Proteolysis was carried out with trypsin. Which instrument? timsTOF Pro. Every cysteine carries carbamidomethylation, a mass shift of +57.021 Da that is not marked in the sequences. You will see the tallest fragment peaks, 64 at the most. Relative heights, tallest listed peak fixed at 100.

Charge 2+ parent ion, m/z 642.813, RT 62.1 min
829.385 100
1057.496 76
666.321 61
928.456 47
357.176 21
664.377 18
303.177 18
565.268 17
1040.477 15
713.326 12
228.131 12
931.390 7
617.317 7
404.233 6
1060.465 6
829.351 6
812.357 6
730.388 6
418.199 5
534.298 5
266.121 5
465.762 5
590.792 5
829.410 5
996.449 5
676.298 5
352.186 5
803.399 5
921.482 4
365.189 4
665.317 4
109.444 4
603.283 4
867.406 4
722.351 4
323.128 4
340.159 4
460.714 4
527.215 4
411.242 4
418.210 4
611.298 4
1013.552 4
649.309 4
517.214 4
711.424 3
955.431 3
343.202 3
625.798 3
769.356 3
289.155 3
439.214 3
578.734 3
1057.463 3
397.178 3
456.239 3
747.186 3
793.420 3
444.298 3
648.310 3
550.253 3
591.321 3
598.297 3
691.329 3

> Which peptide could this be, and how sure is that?
NIEVYTFDQR, probability 0.99

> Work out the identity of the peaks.
y6+ at 829.385; y8+ at 1057.496; y5+ at 666.321; y7+ at 928.456; b3+ at 357.176; y2+ at 303.177; y4+ at 565.268; y8-NH3+ at 1040.477; b2+ at 228.131; y6-NH3+ at 812.357; int(YTFD) at 527.215; y3+ at 418.210; b4-NH3+ at 439.214; b4+ at 456.239; y5-H2O+ at 648.310

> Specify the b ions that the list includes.
b2, b3 and b4.